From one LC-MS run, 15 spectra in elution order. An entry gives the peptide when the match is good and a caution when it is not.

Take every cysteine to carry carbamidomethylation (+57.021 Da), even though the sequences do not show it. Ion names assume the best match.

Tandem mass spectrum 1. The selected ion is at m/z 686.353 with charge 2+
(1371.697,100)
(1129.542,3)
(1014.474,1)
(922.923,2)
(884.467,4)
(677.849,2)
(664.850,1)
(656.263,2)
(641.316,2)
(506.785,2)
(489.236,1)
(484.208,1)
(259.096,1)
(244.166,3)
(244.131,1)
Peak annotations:
* 1371.697 = parent
* 884.467 = y(8)
* 244.166 = y(2)
* 506.785 = y(9)(2+)
* 677.849 = parent-NH3(2+)
Best match: TEEKPEETAIPK
Confidence: 0.90
Molecular formula: C59H98N14O23
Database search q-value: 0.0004
Taxon: Saccharomyces cerevisiae
Stretches of unproven order: T1-E3, P5-I10, P11-K12

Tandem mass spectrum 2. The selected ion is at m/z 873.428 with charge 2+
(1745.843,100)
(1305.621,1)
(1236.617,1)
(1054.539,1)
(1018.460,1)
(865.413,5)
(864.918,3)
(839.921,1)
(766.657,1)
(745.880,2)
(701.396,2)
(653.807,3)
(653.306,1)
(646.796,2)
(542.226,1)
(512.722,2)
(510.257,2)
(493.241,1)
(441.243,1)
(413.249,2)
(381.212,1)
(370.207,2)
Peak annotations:
* 1745.843 = parent
* 865.413 = parent-NH3(2+) isotope
* 864.918 = parent-NH3(2+)
* 413.249 = a(5)
* 510.257 = y(4)
* 370.207 = b(4)
* 381.212 = y(3)
* 653.306 = y(11)(2+)
* 1018.460 = b(10)-H2O
* 1305.621 = y(11)
* 1236.617 = b(12)
* 441.243 = b(5)
Best match: AANLAHDNQTTVEAYK
Confidence: 0.90
Molecular formula: C74H116N22O27
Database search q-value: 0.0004
Taxon: Saccharomyces cerevisiae
Stretches of unproven order: A1-L4, H6-V12, A14-K16

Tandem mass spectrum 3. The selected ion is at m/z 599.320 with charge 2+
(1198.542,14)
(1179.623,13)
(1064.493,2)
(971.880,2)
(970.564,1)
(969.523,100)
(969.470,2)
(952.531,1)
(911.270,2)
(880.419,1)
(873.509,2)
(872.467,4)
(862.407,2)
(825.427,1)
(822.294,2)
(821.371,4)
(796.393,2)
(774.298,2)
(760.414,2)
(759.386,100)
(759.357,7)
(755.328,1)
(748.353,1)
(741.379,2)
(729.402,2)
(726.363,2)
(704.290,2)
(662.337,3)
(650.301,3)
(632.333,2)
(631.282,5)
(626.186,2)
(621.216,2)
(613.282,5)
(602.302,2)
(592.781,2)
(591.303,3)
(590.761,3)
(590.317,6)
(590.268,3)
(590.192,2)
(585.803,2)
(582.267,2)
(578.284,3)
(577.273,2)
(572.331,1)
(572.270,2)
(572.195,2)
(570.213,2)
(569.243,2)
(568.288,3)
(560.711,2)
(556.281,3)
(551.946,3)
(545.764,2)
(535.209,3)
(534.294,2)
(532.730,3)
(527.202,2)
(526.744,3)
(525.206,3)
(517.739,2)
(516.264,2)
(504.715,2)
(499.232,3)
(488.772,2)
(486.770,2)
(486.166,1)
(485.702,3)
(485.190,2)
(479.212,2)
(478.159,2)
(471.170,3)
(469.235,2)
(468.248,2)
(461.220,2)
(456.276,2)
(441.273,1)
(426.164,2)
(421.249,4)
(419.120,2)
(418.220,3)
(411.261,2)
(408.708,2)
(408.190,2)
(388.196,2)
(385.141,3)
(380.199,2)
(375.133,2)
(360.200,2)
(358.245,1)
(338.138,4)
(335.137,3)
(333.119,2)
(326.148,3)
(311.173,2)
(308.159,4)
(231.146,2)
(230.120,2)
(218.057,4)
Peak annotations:
* 759.386 = y(6)
* 969.523 = y(8)
* 590.317 = parent-H2O(2+)
* 613.282 = int(PEEEK)
* 872.467 = y(7)
* 421.249 = b(4)-H2O
* 308.159 = b(3)-H2O
* 662.337 = y(5)
* 741.379 = y(6)-H2O
* 380.199 = y(6)(2+)
* 485.190 = int(PEEE)
* 516.264 = y(4)-NH3
Best match: EVPIPEEEKK
Confidence: 0.90
Molecular formula: C53H88N12O19
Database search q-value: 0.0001
Stretches of unproven order: E1-V2, E6-K10

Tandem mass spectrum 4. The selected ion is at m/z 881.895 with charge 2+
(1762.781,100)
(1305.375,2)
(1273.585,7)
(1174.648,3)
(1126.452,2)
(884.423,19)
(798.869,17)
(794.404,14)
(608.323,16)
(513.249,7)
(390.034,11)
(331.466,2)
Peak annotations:
* 1762.781 = parent
* 794.404 = y(7)
* 1273.585 = y(12)
Best match: SSLDSSM(+15.99)SASSM(+15.99)ISNVK
Confidence: 0.60

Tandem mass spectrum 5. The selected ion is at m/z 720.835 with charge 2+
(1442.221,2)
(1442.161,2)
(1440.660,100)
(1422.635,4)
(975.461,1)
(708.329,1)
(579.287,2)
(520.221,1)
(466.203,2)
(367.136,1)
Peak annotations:
* 1440.660 = parent
* 466.203 = b(4)
* 579.287 = b(5)
* 708.329 = b(6)
* 520.221 = y(4)
* 975.461 = y(8)
* 367.136 = b(3)
Best match: HNDVIENVEEDK
Confidence: 0.90
Molecular formula: C59H93N17O25
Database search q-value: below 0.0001
Taxon: Saccharomyces cerevisiae
Stretches of unproven order: H1-D3, N7-V8, E9-K12

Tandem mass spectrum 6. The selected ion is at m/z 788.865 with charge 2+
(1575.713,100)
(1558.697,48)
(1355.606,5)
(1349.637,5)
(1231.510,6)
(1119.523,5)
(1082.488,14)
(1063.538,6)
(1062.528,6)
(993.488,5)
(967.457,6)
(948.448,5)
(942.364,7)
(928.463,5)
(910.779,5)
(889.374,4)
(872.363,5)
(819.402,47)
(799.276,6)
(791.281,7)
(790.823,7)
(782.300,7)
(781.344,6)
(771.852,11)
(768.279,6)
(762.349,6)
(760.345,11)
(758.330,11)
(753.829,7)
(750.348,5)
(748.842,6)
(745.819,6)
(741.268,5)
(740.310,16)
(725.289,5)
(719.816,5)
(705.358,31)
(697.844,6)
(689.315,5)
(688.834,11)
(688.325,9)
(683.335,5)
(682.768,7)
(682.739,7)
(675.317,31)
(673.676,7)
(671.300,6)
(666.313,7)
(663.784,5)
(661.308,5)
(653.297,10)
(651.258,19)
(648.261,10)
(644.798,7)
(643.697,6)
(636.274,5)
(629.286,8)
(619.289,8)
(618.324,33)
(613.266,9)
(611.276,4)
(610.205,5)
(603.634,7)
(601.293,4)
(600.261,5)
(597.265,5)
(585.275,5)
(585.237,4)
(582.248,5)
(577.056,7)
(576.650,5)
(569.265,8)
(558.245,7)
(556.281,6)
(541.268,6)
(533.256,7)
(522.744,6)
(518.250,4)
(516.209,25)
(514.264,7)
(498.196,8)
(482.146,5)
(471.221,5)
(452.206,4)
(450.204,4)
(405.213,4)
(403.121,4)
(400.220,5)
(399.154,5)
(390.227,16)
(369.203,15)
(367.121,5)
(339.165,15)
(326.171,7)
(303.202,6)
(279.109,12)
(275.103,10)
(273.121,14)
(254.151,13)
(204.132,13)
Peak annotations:
* 819.402 = y(8)
* 618.324 = y(6)
* 705.358 = y(7)
* 516.209 = b(5)
* 740.310 = b(7)-H2O
* 390.227 = y(4)
* 273.121 = b(3)
* 204.132 = y(2)
* 758.330 = b(7)
* 688.325 = y(13)(2+)
* 629.286 = b(6)
* 498.196 = b(5)-H2O
* 942.364 = b(9)-NH3
* 303.202 = y(3)
* 872.363 = b(8)
* 948.448 = y(9)
* 1355.606 = b(13)-H2O
* 601.293 = y(6)-NH3
* 611.276 = b(6)-H2O
Best match: NSAQDLENSPMSVGK
Confidence: 0.98
Molecular formula: C63H105N19O26S
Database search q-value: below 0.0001
Taxon: Saccharomyces cerevisiae
Stretches of unproven order: N1-S2, Q4-D5, P10-M11, G14-K15

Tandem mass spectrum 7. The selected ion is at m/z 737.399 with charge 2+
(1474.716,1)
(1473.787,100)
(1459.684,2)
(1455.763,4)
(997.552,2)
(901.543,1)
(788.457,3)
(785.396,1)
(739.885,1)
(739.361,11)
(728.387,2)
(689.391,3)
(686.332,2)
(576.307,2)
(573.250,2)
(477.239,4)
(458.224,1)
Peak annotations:
* 1473.787 = parent
* 477.239 = y(5)
* 689.391 = y(7)
* 788.457 = y(8)
* 686.332 = b(6)
* 573.250 = b(5)
* 576.307 = y(6)
* 728.387 = parent-H2O(2+)
* 997.552 = b(9)
* 785.396 = b(7)
* 901.543 = y(9)
* 458.224 = b(4)
Best match: KDVDDIVLVGGSTR
Confidence: 0.90
Molecular formula: C62H108N18O23
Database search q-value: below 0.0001
Taxon: Saccharomyces cerevisiae
Stretches of unproven order: K1-D4, G10-R14

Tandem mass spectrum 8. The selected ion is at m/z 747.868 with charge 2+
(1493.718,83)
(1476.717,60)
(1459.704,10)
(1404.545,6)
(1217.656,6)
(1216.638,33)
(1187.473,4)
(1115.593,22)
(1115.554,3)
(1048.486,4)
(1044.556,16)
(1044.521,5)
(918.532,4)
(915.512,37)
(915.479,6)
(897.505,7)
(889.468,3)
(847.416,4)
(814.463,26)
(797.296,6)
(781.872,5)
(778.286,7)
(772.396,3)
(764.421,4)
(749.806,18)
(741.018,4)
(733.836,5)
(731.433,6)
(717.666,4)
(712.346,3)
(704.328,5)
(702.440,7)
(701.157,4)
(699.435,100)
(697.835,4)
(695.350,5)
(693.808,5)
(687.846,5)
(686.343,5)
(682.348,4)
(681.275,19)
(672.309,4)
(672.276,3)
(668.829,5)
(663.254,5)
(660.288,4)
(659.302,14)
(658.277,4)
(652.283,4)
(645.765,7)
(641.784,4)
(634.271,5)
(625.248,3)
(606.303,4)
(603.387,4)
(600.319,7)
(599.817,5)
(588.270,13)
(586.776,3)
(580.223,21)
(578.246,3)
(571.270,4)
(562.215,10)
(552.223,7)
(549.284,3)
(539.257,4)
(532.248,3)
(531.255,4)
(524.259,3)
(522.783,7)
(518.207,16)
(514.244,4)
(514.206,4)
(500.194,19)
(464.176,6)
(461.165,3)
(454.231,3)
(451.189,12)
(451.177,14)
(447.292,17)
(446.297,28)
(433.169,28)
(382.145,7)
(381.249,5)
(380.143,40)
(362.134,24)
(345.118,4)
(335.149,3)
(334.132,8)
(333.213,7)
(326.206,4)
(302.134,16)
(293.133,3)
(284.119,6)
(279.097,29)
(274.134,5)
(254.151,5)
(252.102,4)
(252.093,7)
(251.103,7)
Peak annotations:
* 699.435 = y(7)
* 380.143 = b(3)
* 915.512 = y(9)
* 1216.638 = y(12)
* 279.097 = b(2)
* 433.169 = b(4)-H2O
* 446.297 = y(4)
* 814.463 = y(8)
* 362.134 = b(3)-H2O
* 1115.593 = y(11)
* 580.223 = b(5)
* 681.275 = b(6)
* 1044.556 = y(10)
* 302.134 = int(TAE)
* 451.177 = b(4)
* 562.215 = b(5)-H2O
* 333.213 = y(3)
* 522.783 = y(10)(2+)
* 251.103 = a(2)
* 897.505 = y(9)-H2O
* 778.286 = b(7)-H2O
* 600.319 = y(12)-H2O(2+) isotope
* 599.817 = y(12)-H2O(2+)
* 663.254 = b(6)-H2O
* 254.151 = int(PGV)
Best match: DYTAETDPGVLSVK
Confidence: 0.99
Molecular formula: C65H103N15O25
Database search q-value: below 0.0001
Taxon: Saccharomyces cerevisiae
Stretches of unproven order: D1-Y2, P8-V10, S12-K14

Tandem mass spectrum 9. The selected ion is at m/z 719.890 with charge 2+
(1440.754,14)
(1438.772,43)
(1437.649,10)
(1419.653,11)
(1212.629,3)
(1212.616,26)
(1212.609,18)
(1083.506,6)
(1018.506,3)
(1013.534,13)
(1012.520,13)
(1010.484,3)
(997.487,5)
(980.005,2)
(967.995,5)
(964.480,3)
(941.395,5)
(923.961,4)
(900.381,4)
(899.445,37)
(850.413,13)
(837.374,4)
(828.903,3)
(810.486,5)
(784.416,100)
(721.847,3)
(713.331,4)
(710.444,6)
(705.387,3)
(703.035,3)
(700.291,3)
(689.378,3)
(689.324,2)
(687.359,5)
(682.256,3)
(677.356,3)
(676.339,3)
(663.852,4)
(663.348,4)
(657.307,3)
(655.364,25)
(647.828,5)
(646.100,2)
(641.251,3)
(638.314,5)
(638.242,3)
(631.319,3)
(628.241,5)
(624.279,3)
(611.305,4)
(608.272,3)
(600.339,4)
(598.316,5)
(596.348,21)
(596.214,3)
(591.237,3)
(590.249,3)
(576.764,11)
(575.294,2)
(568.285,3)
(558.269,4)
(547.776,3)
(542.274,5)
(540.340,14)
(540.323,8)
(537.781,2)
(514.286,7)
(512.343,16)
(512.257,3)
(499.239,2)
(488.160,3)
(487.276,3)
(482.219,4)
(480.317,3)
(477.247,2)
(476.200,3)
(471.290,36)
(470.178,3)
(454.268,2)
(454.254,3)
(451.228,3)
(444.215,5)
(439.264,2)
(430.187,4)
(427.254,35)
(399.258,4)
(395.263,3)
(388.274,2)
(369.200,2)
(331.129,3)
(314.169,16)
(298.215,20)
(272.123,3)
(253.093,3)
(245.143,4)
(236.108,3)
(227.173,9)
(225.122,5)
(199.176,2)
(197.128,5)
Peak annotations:
* 784.416 = y(7)
* 1438.772 = parent
* 899.445 = y(8)
* 471.290 = y(4)
* 427.254 = b(4)
* 655.364 = b(6)
* 298.215 = b(3)
* 1212.609 = y(11)
* 314.169 = int(IAE)
* 512.343 = a(5)
* 540.340 = b(5)
* 1012.520 = y(9)
* 227.173 = b(2)
* 638.314 = int(PSEPNL)
* 687.359 = y(6)
* 399.258 = a(4)
* 663.852 = y(12)(2+) isotope
* 600.339 = y(5)
* 663.348 = y(12)(2+)
* 454.268 = y(4)-NH3
Best match: LIAELDPSEPNLK
Confidence: 0.99
Molecular formula: C64H107N15O22
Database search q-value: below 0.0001
Taxon: Saccharomyces cerevisiae
Stretches of unproven order: P10-K13

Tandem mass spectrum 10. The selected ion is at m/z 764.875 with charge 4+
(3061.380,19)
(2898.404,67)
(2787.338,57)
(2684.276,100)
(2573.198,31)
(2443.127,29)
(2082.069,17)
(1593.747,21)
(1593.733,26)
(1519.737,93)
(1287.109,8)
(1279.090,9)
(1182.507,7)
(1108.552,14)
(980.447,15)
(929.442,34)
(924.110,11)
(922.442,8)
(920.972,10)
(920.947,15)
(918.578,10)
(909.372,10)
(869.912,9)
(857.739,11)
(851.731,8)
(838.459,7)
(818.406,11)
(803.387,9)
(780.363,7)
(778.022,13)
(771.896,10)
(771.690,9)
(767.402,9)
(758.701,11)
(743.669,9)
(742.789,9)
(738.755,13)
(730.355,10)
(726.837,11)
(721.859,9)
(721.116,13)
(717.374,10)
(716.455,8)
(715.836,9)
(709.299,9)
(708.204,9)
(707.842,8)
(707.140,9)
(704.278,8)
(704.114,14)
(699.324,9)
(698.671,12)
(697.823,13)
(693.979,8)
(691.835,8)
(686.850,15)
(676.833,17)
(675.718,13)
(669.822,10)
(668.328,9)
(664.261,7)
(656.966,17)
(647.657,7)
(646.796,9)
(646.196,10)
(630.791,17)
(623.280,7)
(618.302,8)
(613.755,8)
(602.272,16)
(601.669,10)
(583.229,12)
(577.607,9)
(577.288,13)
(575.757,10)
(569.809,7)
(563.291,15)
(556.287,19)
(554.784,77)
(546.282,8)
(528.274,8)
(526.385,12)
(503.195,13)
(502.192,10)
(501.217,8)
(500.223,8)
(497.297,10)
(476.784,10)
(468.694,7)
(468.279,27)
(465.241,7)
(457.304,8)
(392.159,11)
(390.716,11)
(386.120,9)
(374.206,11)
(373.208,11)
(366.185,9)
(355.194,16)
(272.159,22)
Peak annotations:
* 2684.276 = y(22)
* 554.784 = y(9)(2+)
* 2898.404 = y(24)
* 2573.198 = b(23)-H2O
* 2443.127 = y(20)
* 468.279 = b(5)-H2O
* 272.159 = b(3)
* 355.194 = b(4)-H2O
* 1108.552 = y(9)
* 373.208 = b(4)
* 857.739 = y(21)(3+)
* 743.669 = y(18)(3+)
* 668.328 = y(5)
* 1287.109 = b(23)-H2O(2+)
* 500.223 = int(QSHF)
Best match: SALTIQLTQSHFVDEYDPTIEDSYRK
Confidence: 0.90
Molecular formula: C135H206N34O47
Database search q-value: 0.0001
Taxon: Saccharomyces cerevisiae
Stretches of unproven order: S1-A2, L7-T8, Q9-D17, P18-E21, D22-K26

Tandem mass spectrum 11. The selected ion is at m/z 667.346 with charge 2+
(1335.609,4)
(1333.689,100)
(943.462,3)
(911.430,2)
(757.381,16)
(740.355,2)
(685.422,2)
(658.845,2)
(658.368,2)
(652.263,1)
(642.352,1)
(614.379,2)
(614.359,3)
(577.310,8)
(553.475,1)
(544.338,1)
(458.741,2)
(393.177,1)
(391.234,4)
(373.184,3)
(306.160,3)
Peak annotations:
* 1333.689 = parent
* 757.381 = b(7)
* 577.310 = y(4)
* 391.234 = y(3)
* 373.184 = b(3)
* 943.462 = b(8)
* 614.359 = a(6)
* 740.355 = b(7)-NH3
* 642.352 = b(6)
Best match: RTDIGVDWPFK
Confidence: 0.90
Molecular formula: C62H92N16O17
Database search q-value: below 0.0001
Taxon: Saccharomyces cerevisiae
Stretches of unproven order: R1-D3, I4-V6, P9-K11

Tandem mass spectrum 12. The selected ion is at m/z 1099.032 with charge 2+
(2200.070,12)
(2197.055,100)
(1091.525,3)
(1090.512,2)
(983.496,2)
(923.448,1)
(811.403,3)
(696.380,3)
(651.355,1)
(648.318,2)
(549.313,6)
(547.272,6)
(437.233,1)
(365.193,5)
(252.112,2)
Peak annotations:
* 2197.055 = parent
* 549.313 = b(5)
* 547.272 = y(5)
* 365.193 = b(3)
* 811.403 = b(7)
* 696.380 = b(6)
* 252.112 = b(2)
* 1090.512 = parent-NH3(2+)
* 983.496 = b(9)
* 648.318 = y(6)
* 923.448 = y(9)
Best match: NHIALFDTAYQGFATGDLDK
Confidence: 0.90
Molecular formula: C99H145N25O32
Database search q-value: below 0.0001
Taxon: Saccharomyces cerevisiae
Stretches of unproven order: N1-H2, A4-L5, T8-A9, Y10-Q11, G12-A14, G16-K20

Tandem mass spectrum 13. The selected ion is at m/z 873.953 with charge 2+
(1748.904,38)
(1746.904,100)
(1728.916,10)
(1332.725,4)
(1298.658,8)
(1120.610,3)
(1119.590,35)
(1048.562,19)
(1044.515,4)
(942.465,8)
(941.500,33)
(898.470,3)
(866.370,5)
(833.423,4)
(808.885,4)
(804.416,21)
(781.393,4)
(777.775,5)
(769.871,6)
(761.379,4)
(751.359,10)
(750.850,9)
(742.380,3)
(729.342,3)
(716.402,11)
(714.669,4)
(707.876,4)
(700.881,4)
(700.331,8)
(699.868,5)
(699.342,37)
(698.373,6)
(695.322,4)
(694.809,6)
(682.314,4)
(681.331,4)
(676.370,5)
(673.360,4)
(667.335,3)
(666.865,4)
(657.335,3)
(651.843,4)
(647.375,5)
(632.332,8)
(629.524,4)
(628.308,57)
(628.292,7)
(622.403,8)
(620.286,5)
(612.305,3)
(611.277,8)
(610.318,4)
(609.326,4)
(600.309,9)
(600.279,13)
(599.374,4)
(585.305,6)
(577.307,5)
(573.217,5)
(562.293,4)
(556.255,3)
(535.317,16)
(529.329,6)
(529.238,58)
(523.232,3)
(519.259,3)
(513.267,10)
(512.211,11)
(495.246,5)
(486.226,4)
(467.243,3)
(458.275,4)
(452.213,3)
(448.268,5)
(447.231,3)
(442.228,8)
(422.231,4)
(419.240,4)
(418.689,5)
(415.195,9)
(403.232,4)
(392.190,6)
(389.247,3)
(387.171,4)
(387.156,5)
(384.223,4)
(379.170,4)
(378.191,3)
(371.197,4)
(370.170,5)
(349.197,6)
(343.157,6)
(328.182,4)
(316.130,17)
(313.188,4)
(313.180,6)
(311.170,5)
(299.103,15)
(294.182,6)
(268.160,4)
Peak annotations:
* 1746.904 = parent
* 529.238 = b(4)
* 628.308 = b(5)
* 699.342 = b(6)
* 1119.590 = y(10)
* 1048.562 = y(9)
* 316.130 = b(2)
* 535.317 = y(4)
* 512.211 = b(4)-NH3
* 716.402 = y(13)(2+)
* 415.195 = b(3)
* 600.309 = a(5)
* 611.277 = b(5)-NH3
* 442.228 = int(EVNV)
* 343.157 = int(EVN)
* 294.182 = y(2)
* 666.865 = y(12)(2+)
* 682.314 = b(6)-NH3
* 384.223 = int(VNVA)
* 681.331 = b(6)-H2O
* 707.876 = y(13)-NH3(2+)
* 403.232 = y(7)-NH3(2+)
* 422.231 = y(3)
* 1332.725 = y(12)
Best match: WEVNVAPESTVLQFK
Confidence: 0.99
Molecular formula: C81H123N19O24
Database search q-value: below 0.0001
Taxon: Saccharomyces cerevisiae
Stretches of unproven order: W1-E2, P7-V11, F14-K15

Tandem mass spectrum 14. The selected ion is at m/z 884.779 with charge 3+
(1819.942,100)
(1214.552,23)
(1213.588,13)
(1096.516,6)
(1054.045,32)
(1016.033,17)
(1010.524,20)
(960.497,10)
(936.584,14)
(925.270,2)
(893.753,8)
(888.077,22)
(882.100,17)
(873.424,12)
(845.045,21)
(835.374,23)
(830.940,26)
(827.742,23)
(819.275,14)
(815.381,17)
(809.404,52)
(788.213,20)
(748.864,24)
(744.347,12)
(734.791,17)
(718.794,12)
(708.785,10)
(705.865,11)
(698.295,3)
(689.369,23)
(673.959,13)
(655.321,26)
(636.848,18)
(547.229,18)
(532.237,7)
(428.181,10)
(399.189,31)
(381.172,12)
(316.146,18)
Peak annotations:
* 1819.942 = y(17)
* 1054.045 = y(20)(2+)
* 399.189 = b(4)-H2O
* 1010.524 = y(19)(2+)
* 316.146 = b(3)
* 636.848 = y(12)(2+)
* 815.381 = b(8)-H2O
Best match: DISTESTVYVGEVTPVVHFTMGGVK
Confidence: 0.60

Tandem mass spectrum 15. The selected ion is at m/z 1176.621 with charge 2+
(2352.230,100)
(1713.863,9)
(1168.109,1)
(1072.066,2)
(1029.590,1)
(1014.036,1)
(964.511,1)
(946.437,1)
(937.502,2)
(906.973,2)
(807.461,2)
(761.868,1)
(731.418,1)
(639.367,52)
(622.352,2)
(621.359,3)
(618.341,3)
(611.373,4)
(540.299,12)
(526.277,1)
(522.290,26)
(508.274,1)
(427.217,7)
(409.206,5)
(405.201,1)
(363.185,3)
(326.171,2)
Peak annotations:
* 2352.230 = parent
* 639.367 = b(6)
* 522.290 = b(5)-H2O
* 540.299 = b(5)
* 1713.863 = y(19)
* 427.217 = b(4)
* 409.206 = b(4)-H2O
* 611.373 = a(6)
* 618.341 = y(6)
* 363.185 = y(3)
* 621.359 = b(6)-H2O
* 326.171 = b(3)
* 906.973 = y(20)(2+)
* 807.461 = b(8)
* 1168.109 = parent-NH3(2+)
* 731.418 = y(7)
* 1029.590 = y(11)
* 1014.036 = y(22)(2+)
Best match: DPITIVPAEDGSGAGAAVIAALSEK
Confidence: 0.90
Molecular formula: C102H170N26O37
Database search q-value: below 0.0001
Taxon: Saccharomyces cerevisiae
Stretches of unproven order: D1-I3, P7-A8, E9-A14, G15-V18, A20-L22, S23-K25

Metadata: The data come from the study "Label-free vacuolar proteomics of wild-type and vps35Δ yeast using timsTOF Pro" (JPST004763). The sample material stems from Saccharomyces cerevisiae. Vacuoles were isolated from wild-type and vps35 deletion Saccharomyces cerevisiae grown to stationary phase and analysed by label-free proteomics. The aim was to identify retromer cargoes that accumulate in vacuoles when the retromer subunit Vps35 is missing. Sample conditions: strain: BY4741; material: isolated vacuoles; genotype: vps35 deletion; time: stationary phase. Enzyme used for proteolysis: trypsin. Recorded on timsTOF Pro.